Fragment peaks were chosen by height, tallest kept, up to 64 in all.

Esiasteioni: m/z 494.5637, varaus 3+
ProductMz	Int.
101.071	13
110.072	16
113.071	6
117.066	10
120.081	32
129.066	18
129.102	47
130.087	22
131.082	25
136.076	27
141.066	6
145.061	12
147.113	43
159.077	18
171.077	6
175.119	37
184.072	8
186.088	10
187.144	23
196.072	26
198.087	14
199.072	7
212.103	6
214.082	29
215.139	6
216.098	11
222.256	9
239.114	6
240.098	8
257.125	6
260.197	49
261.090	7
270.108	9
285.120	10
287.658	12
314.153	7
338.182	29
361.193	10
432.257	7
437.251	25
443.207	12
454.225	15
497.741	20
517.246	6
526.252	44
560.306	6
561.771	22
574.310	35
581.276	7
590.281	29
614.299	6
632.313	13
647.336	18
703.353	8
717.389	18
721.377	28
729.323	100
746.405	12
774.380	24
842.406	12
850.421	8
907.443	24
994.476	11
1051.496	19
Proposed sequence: GSSAGAGSGEFHVYR (99%)
Modified residues: none; Molecular formula: C63H92N20O22; Precursor mass error: -0.2 ppm; Share of listed intensity explained: 55%; Protein's organism: Homo sapiens
Peak annotations: 526.252 y9^2, 175.119 y1, 574.310 y4, 120.081 imm. F, 338.182 y2, 590.281 y11^2, 214.082 b3-H2O, 721.377 y5, 136.076 imm. Y, 437.251 y3, 131.082 SA-CO internal, 907.443 y7, 561.771 y10^2, 497.741 y8^2, 1051.496 y9, 129.066 AG internal, 159.077 SA internal, 110.072 imm. H, 454.225 y7^2, 198.087 SAG-H2O internal, 101.071 AG-CO internal, 145.061 b2, 287.658 y4^2, 994.476 y8, 216.098 SAG internal, 361.193 y5^2, 117.066 a2, 285.120 b4-H2O, 186.088 GAG internal, 850.421 y6, 581.276 y11-H2O^2, 141.066 SA-H2O internal, 257.125 AGAG internal, 517.246 y9-H2O^2

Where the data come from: Organism(s): Homo sapiens. Experimental condition: material: bladder tissue; method: LC-MS/MS, Q Exactive HF. Fragmentation technique: HCD.